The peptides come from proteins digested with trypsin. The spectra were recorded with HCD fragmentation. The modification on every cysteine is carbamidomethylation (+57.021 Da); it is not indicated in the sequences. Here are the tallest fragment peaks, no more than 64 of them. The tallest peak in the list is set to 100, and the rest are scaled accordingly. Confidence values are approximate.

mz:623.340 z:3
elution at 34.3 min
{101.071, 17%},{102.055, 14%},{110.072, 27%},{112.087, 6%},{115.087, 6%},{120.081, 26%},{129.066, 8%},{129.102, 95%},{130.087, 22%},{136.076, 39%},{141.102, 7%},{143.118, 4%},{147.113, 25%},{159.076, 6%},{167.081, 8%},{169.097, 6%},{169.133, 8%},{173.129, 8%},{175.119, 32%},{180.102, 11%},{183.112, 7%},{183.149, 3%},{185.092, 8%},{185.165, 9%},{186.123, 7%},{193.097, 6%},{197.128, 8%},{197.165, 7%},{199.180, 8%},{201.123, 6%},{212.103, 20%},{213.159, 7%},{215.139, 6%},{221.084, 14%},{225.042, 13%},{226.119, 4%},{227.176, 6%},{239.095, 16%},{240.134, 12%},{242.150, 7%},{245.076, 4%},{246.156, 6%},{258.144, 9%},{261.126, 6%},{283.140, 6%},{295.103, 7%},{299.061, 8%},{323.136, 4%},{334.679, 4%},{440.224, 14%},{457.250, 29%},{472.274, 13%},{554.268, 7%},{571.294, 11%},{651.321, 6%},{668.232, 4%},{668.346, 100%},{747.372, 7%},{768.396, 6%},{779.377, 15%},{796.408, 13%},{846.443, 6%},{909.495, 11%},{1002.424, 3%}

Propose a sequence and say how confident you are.
IM[Oxidation]KQTEVLLQPNPNAR
Confidence in the match: confident

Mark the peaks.
668.346,y6
175.119,y1
457.250,y4
101.071,imm. Q
779.377,y7-NH3
440.224,y4-NH3
102.055,imm. E
796.408,y7
909.495,y8
571.294,y5
197.128,b2-CH4SO
554.268,y5-NH3
747.372,b6
261.126,b2
846.443,b7
651.321,y6-NH3
112.087,imm. R-NH3
246.156,y2
283.140,int(PNA)
334.679,y6(2+)

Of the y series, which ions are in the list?
y1, y2, y4, y5, y6, y7 and y8.

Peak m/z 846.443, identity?
The ion b7 gives the peak at m/z 846.443; it corresponds to the first 7 residues (IMKQTEV), charge 1+.

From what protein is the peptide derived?
Endophilin-B1 (SH3GLB1, Q9Y371), residues 59 to 74.